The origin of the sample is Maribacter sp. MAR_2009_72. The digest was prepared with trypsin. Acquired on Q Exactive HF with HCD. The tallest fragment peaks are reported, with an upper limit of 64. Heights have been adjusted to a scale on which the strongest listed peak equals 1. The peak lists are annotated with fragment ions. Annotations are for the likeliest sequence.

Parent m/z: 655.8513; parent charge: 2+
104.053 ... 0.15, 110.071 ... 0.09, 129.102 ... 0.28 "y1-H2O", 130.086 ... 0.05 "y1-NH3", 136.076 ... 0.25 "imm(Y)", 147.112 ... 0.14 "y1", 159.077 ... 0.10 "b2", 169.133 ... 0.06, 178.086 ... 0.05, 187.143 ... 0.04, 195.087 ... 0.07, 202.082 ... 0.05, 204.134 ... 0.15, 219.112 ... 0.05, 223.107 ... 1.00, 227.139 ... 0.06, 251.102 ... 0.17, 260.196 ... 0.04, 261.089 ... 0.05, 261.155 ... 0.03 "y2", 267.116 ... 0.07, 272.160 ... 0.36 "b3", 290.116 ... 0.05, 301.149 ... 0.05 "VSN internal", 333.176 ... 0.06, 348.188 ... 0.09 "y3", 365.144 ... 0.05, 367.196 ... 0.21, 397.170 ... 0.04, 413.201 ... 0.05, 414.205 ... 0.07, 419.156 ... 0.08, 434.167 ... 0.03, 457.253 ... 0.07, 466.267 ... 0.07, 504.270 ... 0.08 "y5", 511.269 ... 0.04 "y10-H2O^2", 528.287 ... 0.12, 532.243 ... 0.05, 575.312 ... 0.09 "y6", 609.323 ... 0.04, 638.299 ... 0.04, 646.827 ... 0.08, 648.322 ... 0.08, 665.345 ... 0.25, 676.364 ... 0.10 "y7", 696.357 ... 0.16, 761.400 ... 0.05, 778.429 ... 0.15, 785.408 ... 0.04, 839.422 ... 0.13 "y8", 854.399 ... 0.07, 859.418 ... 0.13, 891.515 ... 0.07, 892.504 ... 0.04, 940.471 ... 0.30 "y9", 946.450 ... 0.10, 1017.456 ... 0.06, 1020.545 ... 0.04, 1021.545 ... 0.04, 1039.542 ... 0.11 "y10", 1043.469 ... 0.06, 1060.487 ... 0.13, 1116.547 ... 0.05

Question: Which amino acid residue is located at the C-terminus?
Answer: Lysine, K.

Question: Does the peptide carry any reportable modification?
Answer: No, nothing to report.

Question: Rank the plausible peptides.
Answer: TGLVTYTAGVSNK
Estimated probability: 0.99